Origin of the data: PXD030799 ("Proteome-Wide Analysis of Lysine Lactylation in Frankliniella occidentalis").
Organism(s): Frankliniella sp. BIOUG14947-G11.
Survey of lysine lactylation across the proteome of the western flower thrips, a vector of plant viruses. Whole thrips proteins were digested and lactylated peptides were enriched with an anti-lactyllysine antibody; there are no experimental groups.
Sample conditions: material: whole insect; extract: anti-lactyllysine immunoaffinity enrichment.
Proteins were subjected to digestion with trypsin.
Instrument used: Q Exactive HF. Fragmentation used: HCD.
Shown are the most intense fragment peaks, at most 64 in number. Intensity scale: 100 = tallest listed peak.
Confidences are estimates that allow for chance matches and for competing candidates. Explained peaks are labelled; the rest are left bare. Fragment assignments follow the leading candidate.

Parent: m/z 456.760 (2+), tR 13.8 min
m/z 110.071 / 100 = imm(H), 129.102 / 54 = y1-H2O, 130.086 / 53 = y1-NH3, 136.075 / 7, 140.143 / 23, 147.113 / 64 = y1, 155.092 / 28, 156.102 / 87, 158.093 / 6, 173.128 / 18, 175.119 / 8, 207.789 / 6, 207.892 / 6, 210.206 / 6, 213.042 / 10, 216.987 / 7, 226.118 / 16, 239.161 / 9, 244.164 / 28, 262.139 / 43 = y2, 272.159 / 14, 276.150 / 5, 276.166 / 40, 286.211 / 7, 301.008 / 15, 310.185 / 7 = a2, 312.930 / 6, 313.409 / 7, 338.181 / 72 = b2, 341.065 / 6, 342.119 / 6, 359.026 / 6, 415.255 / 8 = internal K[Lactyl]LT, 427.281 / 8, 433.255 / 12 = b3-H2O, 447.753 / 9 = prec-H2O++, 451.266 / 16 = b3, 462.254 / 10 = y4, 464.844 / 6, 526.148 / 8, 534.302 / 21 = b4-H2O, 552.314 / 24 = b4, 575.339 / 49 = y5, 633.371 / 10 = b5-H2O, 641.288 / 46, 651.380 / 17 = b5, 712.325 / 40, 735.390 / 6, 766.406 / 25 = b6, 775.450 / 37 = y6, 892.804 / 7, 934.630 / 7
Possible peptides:
- HK[Lactyl]LTVDK: 0.75
Precursor neutral mass: 911.505 Da